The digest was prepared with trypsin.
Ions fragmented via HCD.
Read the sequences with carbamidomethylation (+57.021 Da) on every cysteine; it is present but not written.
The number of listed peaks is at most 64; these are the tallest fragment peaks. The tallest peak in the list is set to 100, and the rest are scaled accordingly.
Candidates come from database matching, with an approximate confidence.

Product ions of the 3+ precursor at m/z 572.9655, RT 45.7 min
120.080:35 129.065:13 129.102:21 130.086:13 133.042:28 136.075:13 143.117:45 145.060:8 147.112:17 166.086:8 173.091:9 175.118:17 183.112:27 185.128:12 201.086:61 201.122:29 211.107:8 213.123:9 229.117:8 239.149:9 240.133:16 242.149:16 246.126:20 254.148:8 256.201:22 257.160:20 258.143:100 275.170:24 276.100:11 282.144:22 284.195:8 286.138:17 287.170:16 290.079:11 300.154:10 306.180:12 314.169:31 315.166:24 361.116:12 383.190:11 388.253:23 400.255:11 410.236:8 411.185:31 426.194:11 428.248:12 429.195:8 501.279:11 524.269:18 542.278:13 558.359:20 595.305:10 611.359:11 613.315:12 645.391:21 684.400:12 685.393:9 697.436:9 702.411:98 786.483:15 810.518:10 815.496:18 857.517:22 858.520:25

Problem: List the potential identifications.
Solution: {"EVAELAECIGSGLIQK": 0.99}

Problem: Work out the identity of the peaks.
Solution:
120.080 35 unknown
129.065 13 unknown
129.102 21 y1-H2O
130.086 13 y1-NH3
133.042 28 imm(C(cam))
136.075 13 unknown
143.117 45 unknown
145.060 8 internal GS
147.112 17 y1
166.086 8 unknown
173.091 9 internal AE-CO
175.118 17 unknown
183.112 27 unknown
185.128 12 internal LA
201.086 61 internal AE
201.122 29 a2
211.107 8 b2-H2O
213.123 9 unknown
229.117 8 b2
239.149 9 unknown
240.133 16 unknown
242.149 16 internal IQ
246.126 20 unknown
254.148 8 unknown
256.201 22 unknown
257.160 20 y2-H2O
258.143 100 y2-NH3
275.170 24 y2
276.100 11 unknown
282.144 22 b3-H2O
284.195 8 internal GLI
286.138 17 unknown
287.170 16 unknown
290.079 11 internal EC
300.154 10 b3
306.180 12 unknown
314.169 31 internal AEL
315.166 24 internal IGSG
361.116 12 internal AEC
383.190 11 unknown
388.253 23 y3
400.255 11 unknown
410.236 8 unknown
411.185 31 b4-H2O
426.194 11 unknown
428.248 12 unknown
429.195 8 b4
501.279 11 unknown
524.269 18 b5-H2O
542.278 13 b5
558.359 20 y5
595.305 10 b6-H2O
611.359 11 unknown
613.315 12 b6
645.391 21 y6
684.400 12 y7-H2O
685.393 9 unknown
697.436 9 unknown
702.411 98 y7
786.483 15 unknown
810.518 10 unknown
815.496 18 y8
857.517 22 unknown
858.520 25 unknown